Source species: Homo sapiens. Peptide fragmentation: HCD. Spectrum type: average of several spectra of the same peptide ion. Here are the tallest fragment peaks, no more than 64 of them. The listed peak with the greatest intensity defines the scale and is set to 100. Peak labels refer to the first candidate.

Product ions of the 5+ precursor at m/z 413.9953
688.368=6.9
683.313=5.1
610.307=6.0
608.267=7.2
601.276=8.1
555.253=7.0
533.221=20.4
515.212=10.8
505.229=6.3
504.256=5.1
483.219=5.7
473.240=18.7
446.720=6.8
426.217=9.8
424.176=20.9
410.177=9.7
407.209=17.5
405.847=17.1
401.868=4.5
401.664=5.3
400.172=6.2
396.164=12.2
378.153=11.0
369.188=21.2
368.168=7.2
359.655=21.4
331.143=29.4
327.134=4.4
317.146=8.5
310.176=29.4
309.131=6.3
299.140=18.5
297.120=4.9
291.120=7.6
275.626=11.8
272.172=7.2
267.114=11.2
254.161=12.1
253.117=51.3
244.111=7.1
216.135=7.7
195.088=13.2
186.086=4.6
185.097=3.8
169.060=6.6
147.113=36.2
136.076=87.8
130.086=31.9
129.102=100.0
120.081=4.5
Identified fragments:
m/z 147.113: y1 +K
m/z 310.176: y2 +Y
m/z 473.240: y3 +Y
m/z 688.368: y5 +SK
m/z 426.217: y6^2 +Y
m/z 610.307: y9^2 +PRD
m/z 407.209: y9^3
m/z 195.088: b2 +HG
m/z 309.131: b3 +N
m/z 396.164: b4 +S
m/z 533.221: b5 +H
m/z 267.114: b5^2
m/z 331.143: b6^2 +Q
m/z 359.655: b7^2 +G
m/z 424.176: b8^2 +E
m/z 608.267: b11^2 +PRD
m/z 405.847: b11^3
m/z 129.102: y1-H2O
m/z 130.086: y1-NH3
m/z 291.120: b3-H2O
m/z 378.153: b4-H2O
m/z 515.212: b5-H2O
m/z 368.168: a4
m/z 505.229: a5
m/z 186.086: internal QG
m/z 216.135: internal SK
m/z 254.161: internal PR
m/z 299.140: internal YY-CO
m/z 327.134: internal YY
m/z 369.188: internal PRD
m/z 410.177: internal SHQG
m/z 136.076: immonium Y
First choice: HGNSHQGEPRDYSKYYK (near certain)
Mods: none
Molecular formula: C90H128N28O29
Monoisotopic mass: 2064.9402 Da
Matched intensity: 80%
Protein match: Keratin, type I cytoskeletal 10 (KRT10, P13645)
Protein positions: 185-201
Organism: Homo sapiens